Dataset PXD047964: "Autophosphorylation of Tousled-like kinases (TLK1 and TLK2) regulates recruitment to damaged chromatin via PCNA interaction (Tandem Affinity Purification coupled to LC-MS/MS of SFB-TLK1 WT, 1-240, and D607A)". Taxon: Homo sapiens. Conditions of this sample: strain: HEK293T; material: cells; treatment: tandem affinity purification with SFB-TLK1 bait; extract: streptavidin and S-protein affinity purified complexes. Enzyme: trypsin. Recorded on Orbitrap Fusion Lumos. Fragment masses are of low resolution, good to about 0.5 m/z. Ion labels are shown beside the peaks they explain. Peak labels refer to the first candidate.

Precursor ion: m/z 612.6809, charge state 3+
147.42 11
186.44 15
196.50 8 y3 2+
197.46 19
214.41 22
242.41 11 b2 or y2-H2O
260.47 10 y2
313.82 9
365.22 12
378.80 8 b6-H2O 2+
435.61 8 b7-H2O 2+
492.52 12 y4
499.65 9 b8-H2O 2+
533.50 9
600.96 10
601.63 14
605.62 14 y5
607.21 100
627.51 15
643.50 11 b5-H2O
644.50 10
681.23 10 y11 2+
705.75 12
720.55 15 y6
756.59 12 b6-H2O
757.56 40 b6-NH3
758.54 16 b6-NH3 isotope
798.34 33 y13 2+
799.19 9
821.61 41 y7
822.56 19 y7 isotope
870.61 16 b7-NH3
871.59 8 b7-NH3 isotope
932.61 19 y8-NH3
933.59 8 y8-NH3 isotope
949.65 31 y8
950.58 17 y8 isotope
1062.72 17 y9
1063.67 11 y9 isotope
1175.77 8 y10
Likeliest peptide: QLSFK[+57.0215]IIQTDLTMLK
Assignment confidence: 70%
Also possible: another sequence or form (confidence 30%)
Precursor neutral mass: 1835.021 Da